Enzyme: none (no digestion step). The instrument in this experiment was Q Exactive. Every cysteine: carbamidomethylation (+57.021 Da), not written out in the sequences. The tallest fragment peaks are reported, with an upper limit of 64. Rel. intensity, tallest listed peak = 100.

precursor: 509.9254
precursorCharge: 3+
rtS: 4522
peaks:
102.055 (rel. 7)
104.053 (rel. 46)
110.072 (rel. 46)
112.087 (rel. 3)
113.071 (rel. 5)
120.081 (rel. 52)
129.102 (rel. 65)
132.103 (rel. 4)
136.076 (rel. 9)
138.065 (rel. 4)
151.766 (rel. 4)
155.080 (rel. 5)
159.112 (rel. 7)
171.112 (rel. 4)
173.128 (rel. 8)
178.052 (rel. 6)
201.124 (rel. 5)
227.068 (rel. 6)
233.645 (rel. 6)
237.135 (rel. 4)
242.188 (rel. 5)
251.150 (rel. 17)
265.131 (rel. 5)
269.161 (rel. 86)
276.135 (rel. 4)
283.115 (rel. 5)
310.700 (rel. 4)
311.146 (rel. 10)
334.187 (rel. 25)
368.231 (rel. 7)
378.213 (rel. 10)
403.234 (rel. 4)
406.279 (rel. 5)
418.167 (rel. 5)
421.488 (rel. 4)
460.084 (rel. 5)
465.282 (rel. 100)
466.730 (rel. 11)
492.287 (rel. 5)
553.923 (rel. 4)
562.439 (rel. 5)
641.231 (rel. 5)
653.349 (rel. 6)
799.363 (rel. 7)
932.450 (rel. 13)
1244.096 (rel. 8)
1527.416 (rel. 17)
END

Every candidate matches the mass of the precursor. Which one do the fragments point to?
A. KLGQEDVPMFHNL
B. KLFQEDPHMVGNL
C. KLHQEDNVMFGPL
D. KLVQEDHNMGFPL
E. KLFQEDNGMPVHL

(E)
Matches (b and y ions) = 2 for A, 2 for B, 2 for C, 2 for D and 8 for E.

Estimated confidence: 99%
Marked peaks: 102.06 is imm E; 104.05 is imm M; 110.07 is imm H; 120.08 is imm F; 132.10 is y1; 237.14 is VH internal; 242.19 is b2; 251.15 is y2-H2O; 269.16 is y2; 276.14 is FQ internal; 334.19 is PVH internal; 368.23 is y3; 465.28 is y4; 466.73 is b8 2+; 653.35 is y6; 932.45 is b8